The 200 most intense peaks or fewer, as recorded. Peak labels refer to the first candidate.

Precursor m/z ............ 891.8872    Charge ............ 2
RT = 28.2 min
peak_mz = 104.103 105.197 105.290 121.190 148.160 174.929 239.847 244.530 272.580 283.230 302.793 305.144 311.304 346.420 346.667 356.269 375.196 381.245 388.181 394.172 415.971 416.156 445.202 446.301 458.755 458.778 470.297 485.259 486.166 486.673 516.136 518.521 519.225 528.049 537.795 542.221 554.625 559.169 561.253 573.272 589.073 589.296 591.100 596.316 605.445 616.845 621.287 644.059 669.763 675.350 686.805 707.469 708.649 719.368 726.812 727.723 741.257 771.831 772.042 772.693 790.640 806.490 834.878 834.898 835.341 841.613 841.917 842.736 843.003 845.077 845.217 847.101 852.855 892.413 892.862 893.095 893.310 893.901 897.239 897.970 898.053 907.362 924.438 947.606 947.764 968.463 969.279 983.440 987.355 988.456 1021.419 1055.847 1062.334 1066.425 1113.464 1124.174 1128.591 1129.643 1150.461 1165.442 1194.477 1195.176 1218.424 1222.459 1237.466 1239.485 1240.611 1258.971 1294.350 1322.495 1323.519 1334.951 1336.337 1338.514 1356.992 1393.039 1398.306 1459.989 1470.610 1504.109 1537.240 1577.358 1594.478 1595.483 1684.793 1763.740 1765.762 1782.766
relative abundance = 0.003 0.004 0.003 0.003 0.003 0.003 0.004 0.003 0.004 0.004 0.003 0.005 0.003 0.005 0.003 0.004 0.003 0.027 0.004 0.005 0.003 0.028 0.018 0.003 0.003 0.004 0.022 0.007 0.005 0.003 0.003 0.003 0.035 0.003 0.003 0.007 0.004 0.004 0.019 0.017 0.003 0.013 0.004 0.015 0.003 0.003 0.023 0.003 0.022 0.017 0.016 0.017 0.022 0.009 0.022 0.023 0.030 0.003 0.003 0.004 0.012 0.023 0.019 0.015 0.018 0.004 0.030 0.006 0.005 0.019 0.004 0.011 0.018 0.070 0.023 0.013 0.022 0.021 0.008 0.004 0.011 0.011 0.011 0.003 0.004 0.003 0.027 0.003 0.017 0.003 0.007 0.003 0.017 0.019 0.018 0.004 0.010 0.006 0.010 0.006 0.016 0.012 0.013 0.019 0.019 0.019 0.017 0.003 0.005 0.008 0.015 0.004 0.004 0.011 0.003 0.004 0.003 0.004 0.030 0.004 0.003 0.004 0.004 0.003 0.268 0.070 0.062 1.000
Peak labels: y4-H3PO4 at 445.202, y11 2+ at 669.763, y14 2+ at 835.341, y7 at 907.362, y8 at 1021.419, y9 at 1150.461, y10 at 1237.466, b11 at 1240.611, y11 at 1338.514, parent at 1782.766
ID: LSIMTSENHLNNS[Phospho]DK (90%)
Precursor mass error: -3.2 ppm | Share of listed intensity explained: 42% | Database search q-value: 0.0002 | Protein: Fermitin family homolog 2 (FERMT2, Q96AC1) | Taxon: Homo sapiens | Measured neutral mass: 1781.760 Da

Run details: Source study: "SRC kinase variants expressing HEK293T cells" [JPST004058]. The sample is from Homo sapiens. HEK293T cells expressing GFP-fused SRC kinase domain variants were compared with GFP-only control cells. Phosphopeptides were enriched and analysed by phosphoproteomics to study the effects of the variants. Digested with trypsin.